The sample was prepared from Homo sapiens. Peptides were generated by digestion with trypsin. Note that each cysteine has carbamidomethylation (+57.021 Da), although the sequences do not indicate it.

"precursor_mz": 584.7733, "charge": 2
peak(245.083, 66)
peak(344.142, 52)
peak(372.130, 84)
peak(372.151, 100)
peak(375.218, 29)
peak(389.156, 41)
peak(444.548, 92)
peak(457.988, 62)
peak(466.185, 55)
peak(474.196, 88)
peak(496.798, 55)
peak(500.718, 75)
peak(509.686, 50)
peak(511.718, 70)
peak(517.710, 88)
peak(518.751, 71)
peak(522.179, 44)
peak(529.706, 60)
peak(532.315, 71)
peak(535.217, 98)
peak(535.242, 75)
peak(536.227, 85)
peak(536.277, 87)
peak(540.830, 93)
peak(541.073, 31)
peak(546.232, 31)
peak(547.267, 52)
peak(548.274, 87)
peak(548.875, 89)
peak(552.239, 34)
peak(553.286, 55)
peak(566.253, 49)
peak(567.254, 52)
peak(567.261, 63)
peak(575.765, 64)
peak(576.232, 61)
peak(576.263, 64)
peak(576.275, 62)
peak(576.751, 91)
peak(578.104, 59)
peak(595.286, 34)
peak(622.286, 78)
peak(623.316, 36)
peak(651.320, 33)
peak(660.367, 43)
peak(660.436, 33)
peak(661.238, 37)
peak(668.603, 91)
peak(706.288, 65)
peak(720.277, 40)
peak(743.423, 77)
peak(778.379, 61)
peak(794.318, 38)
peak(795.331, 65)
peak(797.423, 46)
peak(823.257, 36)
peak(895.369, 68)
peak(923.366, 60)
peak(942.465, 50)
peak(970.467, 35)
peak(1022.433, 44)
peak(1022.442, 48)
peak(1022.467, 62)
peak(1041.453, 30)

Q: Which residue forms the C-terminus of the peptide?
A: Lysine, K.

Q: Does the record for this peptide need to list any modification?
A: Yes. Reportable: phosphorylation on Y2.

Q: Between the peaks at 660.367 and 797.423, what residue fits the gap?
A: For a gap of 137.056, the match is histidine (H), with residue mass 137.059.

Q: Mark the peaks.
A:
375.218	y3
547.267	y5
660.367	y6
797.423	y7
372.130	b2
622.286	b4
794.318	b6
923.366	b7
1022.433	b8
511.718	b8²⁺
389.156	b6-NH3²⁺
344.142	a2
895.369	a7
575.765	precursor-H2O²⁺
576.263	precursor-NH3²⁺

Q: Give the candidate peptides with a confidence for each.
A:
- KY(ph)HIGDEVK (0.99)